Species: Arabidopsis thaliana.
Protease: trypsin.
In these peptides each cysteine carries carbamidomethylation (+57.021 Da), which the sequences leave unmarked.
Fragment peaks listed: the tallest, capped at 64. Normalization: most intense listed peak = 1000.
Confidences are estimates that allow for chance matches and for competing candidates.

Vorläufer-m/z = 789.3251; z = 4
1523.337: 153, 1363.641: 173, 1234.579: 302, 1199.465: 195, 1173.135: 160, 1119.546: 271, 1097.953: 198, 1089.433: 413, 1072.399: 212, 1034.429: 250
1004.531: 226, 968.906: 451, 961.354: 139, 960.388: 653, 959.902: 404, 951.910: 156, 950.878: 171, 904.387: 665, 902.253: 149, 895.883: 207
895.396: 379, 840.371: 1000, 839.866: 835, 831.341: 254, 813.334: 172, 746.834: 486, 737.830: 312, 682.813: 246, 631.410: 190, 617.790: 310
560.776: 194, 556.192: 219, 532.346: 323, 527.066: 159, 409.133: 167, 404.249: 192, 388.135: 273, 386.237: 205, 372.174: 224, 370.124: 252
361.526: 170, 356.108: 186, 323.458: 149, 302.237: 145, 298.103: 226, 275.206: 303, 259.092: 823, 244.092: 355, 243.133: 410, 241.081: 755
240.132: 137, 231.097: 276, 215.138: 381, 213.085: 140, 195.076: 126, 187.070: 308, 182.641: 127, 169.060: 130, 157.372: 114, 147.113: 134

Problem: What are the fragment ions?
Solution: 147.113 y1, 275.206 y2, 404.249 y3, 532.346 y4, 631.410 y5, 1004.531 y8, 1119.546 y9, 1234.579 y10, 617.790 y10++, 1363.641 y11, 746.834 y12++, 839.866 y14++, 904.387 y15++, 968.906 y16++, 1097.953 y18++, 813.334 y20+++, 243.133 b2, 372.174 b3, 831.341 b7, 960.388 b8, 1089.433 b9, 386.237 y3-H2O, 737.830 y12-H2O++, 895.396 y15-H2O++, 895.883 y15-NH3++, 959.902 y16-H2O++, 1072.399 b9-NH3, 215.138 a2, 169.060 int EG-H2O, 187.070 int EG, 231.097 int EE-CO, 241.081 int EE-H2O, 244.092 int EN, 259.092 int EE, 370.124 int EEE-H2O, 388.135 int EEE, 840.371 y14++ 13C

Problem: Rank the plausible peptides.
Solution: IEEESENEEEEEGEEEDDDEEVKEKK (confidence 0.99)